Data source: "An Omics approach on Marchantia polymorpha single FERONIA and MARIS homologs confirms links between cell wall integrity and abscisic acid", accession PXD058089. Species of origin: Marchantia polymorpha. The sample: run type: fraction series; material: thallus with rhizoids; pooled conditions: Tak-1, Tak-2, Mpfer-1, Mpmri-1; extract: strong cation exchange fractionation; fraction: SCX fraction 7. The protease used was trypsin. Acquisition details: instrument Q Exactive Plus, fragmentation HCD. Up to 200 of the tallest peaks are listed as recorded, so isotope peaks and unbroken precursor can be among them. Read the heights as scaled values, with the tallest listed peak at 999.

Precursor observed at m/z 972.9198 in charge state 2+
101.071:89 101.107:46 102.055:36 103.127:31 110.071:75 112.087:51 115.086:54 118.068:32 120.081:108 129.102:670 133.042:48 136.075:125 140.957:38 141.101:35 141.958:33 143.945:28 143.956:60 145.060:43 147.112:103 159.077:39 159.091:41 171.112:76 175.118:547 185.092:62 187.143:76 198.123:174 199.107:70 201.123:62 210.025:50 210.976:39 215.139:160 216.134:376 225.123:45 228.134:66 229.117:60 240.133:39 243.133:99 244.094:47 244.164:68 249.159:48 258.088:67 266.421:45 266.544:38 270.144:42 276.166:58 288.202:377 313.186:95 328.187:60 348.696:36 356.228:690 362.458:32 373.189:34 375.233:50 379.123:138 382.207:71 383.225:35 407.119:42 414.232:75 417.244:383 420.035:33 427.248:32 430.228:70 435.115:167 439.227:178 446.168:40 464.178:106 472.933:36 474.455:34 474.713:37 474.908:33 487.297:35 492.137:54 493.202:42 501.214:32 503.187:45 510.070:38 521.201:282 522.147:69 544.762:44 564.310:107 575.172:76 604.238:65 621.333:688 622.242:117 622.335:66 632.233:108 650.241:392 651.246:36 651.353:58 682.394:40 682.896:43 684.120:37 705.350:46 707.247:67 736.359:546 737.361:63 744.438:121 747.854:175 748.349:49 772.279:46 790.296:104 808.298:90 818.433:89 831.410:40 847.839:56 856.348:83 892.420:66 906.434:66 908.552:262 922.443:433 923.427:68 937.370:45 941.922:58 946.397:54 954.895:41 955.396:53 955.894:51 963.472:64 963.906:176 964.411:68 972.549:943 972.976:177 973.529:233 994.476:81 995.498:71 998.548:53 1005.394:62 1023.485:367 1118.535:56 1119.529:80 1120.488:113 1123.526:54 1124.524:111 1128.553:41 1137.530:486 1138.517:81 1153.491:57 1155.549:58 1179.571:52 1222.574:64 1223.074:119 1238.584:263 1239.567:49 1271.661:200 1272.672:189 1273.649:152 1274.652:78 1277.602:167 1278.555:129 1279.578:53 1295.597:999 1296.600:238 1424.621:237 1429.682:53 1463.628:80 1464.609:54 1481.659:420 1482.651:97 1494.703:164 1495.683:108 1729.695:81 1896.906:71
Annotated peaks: 175.118 -> y1 +R, 288.202 -> y2 +L, 417.244 -> y3 +E, 564.310 -> y4 +F, 621.333 -> y5 +G, 736.359 -> y6 +D, 922.443 -> y7 +W, 1023.485 -> y8 +T, 1137.530 -> y9 +N, 1238.584 -> y10 +T, 1295.597 -> y11 +G, 1481.659 -> y13 +GE, 1729.695 -> y15 +PC(triox), 216.134 -> b2 +KS, 313.186 -> b3 +P, 464.178 -> b4 +C(triox), 521.201 -> b5 +G, 650.241 -> b6 +E, 856.348 -> y15-H2O 2+, 198.123 -> b2-H2O, 199.107 -> b2-NH3, 446.168 -> b4-H2O, 503.187 -> b5-H2O, 632.233 -> b6-H2O, 790.296 -> b8-H2O, 1005.394 -> b10-H2O, 101.107 -> a1, 493.202 -> a5, 963.906 -> parent-H2O 2+, 159.077 -> int GT, 185.092 -> int SP, 215.139 -> int EL-CO, 225.123 -> int EL-H2O, 243.133 -> int EL, 244.094 -> int GEG, 435.115 -> int PC(triox)GE, 492.137 -> int PC(triox)GEG, 102.055 -> immonium E, 112.087 -> immonium R-NH3, 120.081 -> immonium F, 159.091 -> immonium W, 622.335 -> y5 13C, 651.246 -> b6 13C, 737.361 -> y6 13C, 964.411 -> parent-H2O 2+ 13C, 1296.600 -> y11 13C, 1482.651 -> y13 13C
Assignment: KSPC(triox)GEGTNTWDGFELR
Match confidence: probable
Modifications: trioxidation on C4; Precursor error: -3.6 ppm; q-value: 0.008